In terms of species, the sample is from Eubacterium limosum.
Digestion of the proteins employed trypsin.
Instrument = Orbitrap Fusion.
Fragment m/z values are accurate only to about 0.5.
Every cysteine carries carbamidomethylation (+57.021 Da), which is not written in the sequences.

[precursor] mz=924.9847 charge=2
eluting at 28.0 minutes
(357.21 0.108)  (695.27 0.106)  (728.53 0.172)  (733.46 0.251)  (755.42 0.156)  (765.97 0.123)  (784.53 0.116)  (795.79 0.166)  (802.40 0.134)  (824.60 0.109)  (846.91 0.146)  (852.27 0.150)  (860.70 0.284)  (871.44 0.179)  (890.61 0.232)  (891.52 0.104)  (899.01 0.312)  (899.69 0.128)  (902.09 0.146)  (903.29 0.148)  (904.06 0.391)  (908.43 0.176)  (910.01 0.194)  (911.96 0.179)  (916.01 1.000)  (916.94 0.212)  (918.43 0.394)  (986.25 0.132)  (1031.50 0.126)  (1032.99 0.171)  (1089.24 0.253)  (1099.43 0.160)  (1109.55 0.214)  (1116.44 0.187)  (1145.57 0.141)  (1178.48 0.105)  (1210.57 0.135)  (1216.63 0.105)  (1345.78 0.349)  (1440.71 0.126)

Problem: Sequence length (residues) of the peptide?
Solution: Its length is 16 residues.

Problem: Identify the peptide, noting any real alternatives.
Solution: EFKVEANIGQPQVAYR
ID confidence: confident

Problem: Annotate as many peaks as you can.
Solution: 733.46 y6 | 860.70 y15(2+) | 916.01 precursor-18(2+) | 918.43 y8 | 1031.50 y9 | 1099.43 b10-17 | 1116.44 b10 | 1145.57 y10 | 1216.63 y11 | 1345.78 y12 | 1440.71 b13

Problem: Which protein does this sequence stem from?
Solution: Elongation factor G (fusA_2, A0A6N2Z4C4), residues 467 to 482 (shared; other genes: 1).